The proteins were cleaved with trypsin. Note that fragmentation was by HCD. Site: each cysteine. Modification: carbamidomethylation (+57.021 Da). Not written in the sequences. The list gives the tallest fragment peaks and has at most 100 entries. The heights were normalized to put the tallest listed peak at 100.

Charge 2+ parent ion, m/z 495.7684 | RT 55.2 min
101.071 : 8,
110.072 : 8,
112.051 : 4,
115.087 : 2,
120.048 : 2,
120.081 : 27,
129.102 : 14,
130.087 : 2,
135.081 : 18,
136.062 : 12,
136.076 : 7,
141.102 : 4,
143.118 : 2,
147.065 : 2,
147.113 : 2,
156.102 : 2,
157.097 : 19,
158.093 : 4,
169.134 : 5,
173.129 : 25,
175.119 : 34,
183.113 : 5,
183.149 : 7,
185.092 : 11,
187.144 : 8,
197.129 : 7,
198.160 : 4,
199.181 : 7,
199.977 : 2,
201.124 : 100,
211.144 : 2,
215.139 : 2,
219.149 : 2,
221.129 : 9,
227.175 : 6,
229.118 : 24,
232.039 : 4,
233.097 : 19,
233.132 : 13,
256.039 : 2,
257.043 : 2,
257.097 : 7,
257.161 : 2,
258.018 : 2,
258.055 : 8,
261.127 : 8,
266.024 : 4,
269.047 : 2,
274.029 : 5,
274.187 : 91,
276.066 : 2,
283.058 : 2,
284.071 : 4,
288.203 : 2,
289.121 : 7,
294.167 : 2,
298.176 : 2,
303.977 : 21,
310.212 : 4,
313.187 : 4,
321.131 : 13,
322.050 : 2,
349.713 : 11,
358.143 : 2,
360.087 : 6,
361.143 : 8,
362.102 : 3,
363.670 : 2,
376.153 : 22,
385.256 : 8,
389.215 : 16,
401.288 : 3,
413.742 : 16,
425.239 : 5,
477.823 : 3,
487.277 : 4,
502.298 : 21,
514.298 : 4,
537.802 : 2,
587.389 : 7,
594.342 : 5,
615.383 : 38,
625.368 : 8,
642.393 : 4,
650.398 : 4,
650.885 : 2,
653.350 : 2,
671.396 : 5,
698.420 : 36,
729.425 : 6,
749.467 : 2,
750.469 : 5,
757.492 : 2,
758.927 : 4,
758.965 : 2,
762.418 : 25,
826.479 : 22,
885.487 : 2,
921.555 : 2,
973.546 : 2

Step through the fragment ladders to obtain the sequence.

The 2+ precursor at m/z 495.7684 corresponds to a neutral mass of 989.522 Da.

y series from the C-terminal end, starting value H2O + H+ (19.018):
y1 175.119: +156.101 = R
y2 274.187: +99.068 = V
y3 389.215: +115.028 = D
y4 502.298: +113.083 = L/I
y5 615.383: +113.085 = L/I
y6 762.418: +147.035 = M(+15.99)
The whole peptide (MH+) lies 228.11 above the last y ion, matching possibly D + L/I, or E + V, or M + P

In the b series, reading runs from the N-terminus and begins at a proton (1.007):
b2 229.118: +228.111 = possibly D + L/I, or E + V, or M + P
b3 376.153: +147.035 = M(+15.99)

Combined: {228.111}M[Oxidation]LLDVR. These steps give only the mass of each gap. L stands for leucine or isoleucine, which have the same mass.

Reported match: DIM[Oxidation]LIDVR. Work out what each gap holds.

Gap 228.111 -> DI (228.111)
Calculated mass 989.522 Da; observed 989.522 Da.

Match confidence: 0.99
Fragment matches: 201.124 (a2), 274.187 (y2), 615.383 (y5), 698.420 (y6-CH4SO), 175.119 (y1), 762.418 (y6), 229.118 (b2), 376.153 (b3), 502.298 (y4), 389.215 (y3), 425.239 (b4-CH4SO), 158.093 (y1-NH3), 358.143 (b3-H2O), 257.161 (y2-NH3), 653.350 (b6-CH4SO)